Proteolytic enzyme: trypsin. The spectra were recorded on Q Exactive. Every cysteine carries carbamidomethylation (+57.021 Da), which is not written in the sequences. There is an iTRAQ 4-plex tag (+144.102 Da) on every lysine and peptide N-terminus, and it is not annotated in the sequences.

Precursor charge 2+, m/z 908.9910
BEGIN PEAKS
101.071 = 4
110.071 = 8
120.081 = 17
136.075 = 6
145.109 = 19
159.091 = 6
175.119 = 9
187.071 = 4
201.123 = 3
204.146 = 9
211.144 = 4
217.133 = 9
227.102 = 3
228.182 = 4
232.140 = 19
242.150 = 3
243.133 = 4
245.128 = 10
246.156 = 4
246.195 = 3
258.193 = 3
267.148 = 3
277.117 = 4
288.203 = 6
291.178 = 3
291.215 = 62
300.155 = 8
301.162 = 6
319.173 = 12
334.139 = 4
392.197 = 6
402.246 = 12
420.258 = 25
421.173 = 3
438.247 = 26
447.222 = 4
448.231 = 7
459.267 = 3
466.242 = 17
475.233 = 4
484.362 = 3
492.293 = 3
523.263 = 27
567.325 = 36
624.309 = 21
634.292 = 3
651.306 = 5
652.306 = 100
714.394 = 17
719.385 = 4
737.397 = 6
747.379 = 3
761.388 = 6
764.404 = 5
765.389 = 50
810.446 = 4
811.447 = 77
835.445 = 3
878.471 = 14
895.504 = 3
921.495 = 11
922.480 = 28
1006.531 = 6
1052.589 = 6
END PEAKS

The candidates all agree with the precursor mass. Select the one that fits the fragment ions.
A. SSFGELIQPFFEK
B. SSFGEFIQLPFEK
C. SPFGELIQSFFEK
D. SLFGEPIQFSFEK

Choose A, SSFGELIQPFFEK.

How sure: secure
Fragment ions: {"291.22": "y1+", "420.26": "y2+", "567.33": "y3+", "714.39": "y4+", "811.45": "y5+", "1052.59": "y7+", "232.14": "b1+", "319.17": "b2+", "466.24": "b3+", "523.26": "b4+", "652.31": "b5+", "765.39": "b6+", "878.47": "b7+", "1006.53": "b8+", "402.25": "y2-H2O+", "921.50": "y6-H2O+", "922.48": "y6-NH3+", "301.16": "b2-H2O+", "448.23": "b3-H2O+", "634.29": "b5-H2O+", "747.38": "b6-H2O+", "204.15": "a1+", "291.18": "a2+", "438.25": "a3+", "624.31": "a5+", "737.40": "a6+", "187.07": "int GE", "217.13": "int PF-CO", "242.15": "int IQ", "243.13": "int EL", "245.13": "int PF", "277.12": "int FE", "300.16": "int GEL", "334.14": "int FGE", "392.20": "int PFF", "421.17": "int SFGE", "447.22": "int FGEL", "101.07": "Imm-Q", "120.08": "Imm-F", "145.11": "whole tag"}